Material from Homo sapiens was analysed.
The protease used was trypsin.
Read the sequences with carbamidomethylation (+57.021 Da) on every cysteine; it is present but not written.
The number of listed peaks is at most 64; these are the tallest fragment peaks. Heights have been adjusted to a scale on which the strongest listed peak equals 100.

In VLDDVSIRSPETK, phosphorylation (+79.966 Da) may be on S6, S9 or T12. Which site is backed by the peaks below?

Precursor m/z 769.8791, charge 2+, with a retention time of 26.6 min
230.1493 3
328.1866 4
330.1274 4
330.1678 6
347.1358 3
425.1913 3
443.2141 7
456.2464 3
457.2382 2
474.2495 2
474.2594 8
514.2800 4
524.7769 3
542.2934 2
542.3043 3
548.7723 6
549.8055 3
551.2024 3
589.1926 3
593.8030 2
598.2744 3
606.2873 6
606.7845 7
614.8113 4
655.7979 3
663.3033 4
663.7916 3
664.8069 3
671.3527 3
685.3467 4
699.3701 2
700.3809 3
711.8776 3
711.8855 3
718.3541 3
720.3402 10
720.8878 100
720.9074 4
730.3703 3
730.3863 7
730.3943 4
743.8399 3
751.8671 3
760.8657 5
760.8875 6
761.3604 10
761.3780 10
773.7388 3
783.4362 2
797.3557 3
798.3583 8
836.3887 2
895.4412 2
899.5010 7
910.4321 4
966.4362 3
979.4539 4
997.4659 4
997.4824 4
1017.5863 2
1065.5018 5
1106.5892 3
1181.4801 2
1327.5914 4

Localization to S9 is in line with y6 at 797.3557 and y7 at 910.4321; localization to S6 is not. Supporting ion data: y4 at 474.2594 and b9 at 1065.5018. Fit: S9, not T12. The answer is S9, corresponding to VLDDVSIRS[Phospho]PETK.

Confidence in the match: fairly high, 95%
Labelled peaks: 720.8878 = prec-H3PO4²⁺ | 720.3402 = y12²⁺ | 761.3604 = prec-NH3²⁺ | 474.2594 = y4 | 899.5010 = y8-H3PO4 | 443.2141 = b4 | 606.7845 = y10²⁺ isotope | 606.2873 = y10²⁺ | 548.7723 = y9²⁺ | 1065.5018 = b9 | 760.8657 = prec-H2O²⁺ | 910.4321 = y7 | 328.1866 = b3 | 614.8113 = y11-H3PO4²⁺ | 997.4659 = y8 | 330.1274 = int(DDV) | 979.4539 = y8-H2O | 797.3557 = y6 | 230.1493 = y2-H2O | 456.2464 = y4-H2O | 663.7916 = y11²⁺ | 671.3527 = y12-H3PO4²⁺ | 457.2382 = y4-NH3 | 699.3701 = y6-H3PO4